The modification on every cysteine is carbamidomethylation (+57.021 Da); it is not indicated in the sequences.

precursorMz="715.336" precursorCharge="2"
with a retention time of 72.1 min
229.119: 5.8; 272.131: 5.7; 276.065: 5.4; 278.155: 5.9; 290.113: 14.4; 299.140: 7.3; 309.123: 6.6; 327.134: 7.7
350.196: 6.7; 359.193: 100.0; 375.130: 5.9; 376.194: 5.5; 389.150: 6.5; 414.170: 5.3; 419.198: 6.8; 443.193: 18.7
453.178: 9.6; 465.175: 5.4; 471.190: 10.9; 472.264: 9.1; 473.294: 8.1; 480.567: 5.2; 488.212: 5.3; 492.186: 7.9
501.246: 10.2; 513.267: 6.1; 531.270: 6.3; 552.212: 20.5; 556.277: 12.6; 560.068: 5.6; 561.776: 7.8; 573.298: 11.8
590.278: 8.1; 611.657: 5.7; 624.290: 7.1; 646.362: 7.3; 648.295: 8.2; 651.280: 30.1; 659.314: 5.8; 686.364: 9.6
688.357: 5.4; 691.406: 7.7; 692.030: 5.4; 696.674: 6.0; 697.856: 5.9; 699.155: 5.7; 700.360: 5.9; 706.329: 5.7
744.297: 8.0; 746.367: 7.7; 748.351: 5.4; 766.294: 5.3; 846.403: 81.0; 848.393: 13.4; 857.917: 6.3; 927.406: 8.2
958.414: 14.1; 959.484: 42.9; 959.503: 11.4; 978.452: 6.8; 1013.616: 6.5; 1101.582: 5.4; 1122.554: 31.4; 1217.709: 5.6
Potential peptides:
#1 GSYYLCDVIPDK (secure)
Bonds covered: 6 of 11
Protein: Endopolyphosphatase (ppn1, Q9C1W8)
Protein positions: 214-225
Measured neutral mass: 1428.657 Da
Residues the ladder does not order: G1-Y3, D7-V8, P10-K12
Peak labels: 276.065 = CD internal, 290.113 = b(3)-18, 299.140 = YY-28 internal, 327.134 = YY internal, 359.193 = y(3), 375.130 = CDV internal, 389.150 = LCD internal, 443.193 = a(4), 453.178 = b(4)-18, 471.190 = b(4), 552.212 = YLCD internal, 561.776 = y(9)^2, 686.364 = y(6), 706.329 = prec-18^2, 744.297 = b(6), 846.403 = y(7), 958.414 = b(8), 959.484 = y(8), 1122.554 = y(9)

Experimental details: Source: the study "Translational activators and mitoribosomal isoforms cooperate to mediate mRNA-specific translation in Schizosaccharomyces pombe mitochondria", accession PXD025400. Sampled organism(s): Schizosaccharomyces pombe 927. Experimental condition: material: mitochondria; extract: anti-cMyc immunoprecipitate. Cleavage enzyme: trypsin. Spectrometer: timsTOF Pro.